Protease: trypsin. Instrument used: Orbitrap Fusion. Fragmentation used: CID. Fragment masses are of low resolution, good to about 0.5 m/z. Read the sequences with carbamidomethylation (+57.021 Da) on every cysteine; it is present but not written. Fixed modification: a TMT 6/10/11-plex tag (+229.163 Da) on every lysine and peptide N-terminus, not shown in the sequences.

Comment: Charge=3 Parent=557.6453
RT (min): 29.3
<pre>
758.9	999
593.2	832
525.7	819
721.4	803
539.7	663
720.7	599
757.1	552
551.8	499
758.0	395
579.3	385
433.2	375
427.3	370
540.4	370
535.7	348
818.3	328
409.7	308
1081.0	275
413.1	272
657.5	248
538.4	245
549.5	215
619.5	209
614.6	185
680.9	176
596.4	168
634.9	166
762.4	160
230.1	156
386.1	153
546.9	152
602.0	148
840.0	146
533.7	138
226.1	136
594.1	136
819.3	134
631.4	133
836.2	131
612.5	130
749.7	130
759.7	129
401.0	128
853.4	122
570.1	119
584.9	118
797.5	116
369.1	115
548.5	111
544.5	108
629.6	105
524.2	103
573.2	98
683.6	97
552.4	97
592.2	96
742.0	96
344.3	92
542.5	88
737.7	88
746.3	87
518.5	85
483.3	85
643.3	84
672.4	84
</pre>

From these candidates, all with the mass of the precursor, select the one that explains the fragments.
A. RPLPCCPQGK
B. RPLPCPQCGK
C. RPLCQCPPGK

B, RPLPCPQCGK.

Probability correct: 0.99
Explained peaks: 386.1 is b1, 409.7 is y5++, 427.3 is b5++, 433.2 is y2, 483.3 is b2, 538.4 is y7++, 539.7 is b7++, 551.8 is precursor-H2O+++, 579.3 is b3-NH3, 593.2 is y3, 594.1 is y3 13C, 596.4 is b3, 643.3 is y9++, 721.4 is y4, 818.3 is y5, 819.3 is y5 13C, 853.4 is b5